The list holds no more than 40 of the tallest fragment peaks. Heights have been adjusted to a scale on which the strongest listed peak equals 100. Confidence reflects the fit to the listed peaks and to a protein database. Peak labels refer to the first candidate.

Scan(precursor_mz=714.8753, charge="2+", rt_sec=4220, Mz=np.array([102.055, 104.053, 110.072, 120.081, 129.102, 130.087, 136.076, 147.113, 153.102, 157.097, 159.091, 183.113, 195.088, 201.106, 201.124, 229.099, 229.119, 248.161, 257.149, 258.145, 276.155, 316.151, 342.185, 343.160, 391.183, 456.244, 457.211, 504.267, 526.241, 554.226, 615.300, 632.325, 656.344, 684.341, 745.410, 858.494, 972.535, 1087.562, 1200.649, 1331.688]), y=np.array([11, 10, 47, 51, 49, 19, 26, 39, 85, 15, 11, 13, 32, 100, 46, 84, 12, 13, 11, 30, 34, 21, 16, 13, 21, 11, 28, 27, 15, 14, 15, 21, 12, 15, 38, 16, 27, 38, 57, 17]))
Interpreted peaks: 147.11 is y1+, 276.16 is y2+, 391.18 is y3+, 504.27 is y4+, 632.33 is y5+, 745.41 is y6+, 858.49 is y7+, 972.54 is y8+, 1087.56 is y9+, 1200.65 is y10+, 1331.69 is y11+, 229.10 is b2+, 342.19 is b3+, 457.21 is b4+, 684.34 is b6+, 129.10 is y1-H2O+, 130.09 is y1-NH3+, 258.15 is y2-H2O+, 615.30 is y5-NH3+, 554.23 is b5-NH3+, 201.11 is a2+, 656.34 is a6+, 201.12 is LD-CO internal, 229.12 is LD internal, 343.16 is LDN internal, 456.24 is LDNL internal, 102.06 is immonium E, 104.05 is immonium M
Best candidate: PMLDNLLQLDEK
Confidence: almost certain, 99%
PTMs: none; Elemental formula: C62H105N15O21S; Mass error: +2.1 ppm; Measured neutral mass: 1427.736 Da

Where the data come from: Sampled organism(s): Maribacter sp. MAR_2009_72. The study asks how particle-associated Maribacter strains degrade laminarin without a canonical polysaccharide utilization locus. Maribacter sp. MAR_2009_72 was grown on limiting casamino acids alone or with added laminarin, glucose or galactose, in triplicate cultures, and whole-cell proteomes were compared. Cells pelleted, bead-beating lysis, short SDS-PAGE run, in-gel trypsin digestion, C18 desalting; EASY-nLC 1200 with self-packed C18 column, 85 min gradient, Q Exactive HF data-dependent top 15 acquisition, label-free quantification. Sample conditions: strain: MAR_2009_72 (DSM 29384); material: cells; medium: HaHa_100V with 0.3 g/L casamino acids; treatment: galactose; dose: 2 g/L; time: harvest at OD600 0.25. Enzyme used for proteolysis: trypsin. Note that the data were acquired on Q Exactive HF with HCD fragmentation.